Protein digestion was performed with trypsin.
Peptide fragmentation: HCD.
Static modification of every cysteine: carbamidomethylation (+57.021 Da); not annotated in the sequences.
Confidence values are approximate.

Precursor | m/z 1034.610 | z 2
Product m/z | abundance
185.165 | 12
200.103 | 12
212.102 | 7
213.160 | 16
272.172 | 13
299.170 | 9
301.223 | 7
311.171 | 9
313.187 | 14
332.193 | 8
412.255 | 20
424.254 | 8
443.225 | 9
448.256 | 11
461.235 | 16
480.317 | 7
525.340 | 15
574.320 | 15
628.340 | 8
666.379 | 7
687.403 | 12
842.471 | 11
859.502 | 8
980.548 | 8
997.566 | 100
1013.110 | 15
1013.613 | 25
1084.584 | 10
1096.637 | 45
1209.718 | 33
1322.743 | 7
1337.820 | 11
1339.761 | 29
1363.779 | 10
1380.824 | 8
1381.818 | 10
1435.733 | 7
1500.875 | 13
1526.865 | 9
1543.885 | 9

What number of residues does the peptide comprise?
18 residues in total.

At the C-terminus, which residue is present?
K, that is, lysine.

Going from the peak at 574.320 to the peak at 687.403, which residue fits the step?
The separation is 113.083, consistent with leucine or isoleucine (L/I) at residue mass 113.084.

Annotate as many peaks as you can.
185.165 = a(2), 200.103 = internal-AQ, 212.102 = internal-PN, 213.160 = b(2), 299.170 = internal-VAQ, 311.171 = internal-VPN, 313.187 = internal-AQL, 332.193 = y(3), 412.255 = b(4), 424.254 = internal-IVPN, 443.225 = y(4)-H2O, 448.256 = internal-LYK[Carbamyl], 461.235 = y(4), 525.340 = b(5), 574.320 = y(5), 666.379 = internal-PNVLLE, 687.403 = y(6), 842.471 = b(7)-NH3, 859.502 = b(7), 980.548 = y(9)-NH3, 997.566 = y(9), 1096.637 = y(10), 1209.718 = y(11), 1380.824 = y(12), 1381.818 = b(12), 1526.865 = y(13)-NH3, 1543.885 = y(13)

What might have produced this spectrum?
* LVAQLYK[Carbamyl]IVPNVLLEQGK - 99%

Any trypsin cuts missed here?
No site was missed.

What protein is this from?
Citrate synthase, mitochondrial (CS, O75390), residues 376 to 393.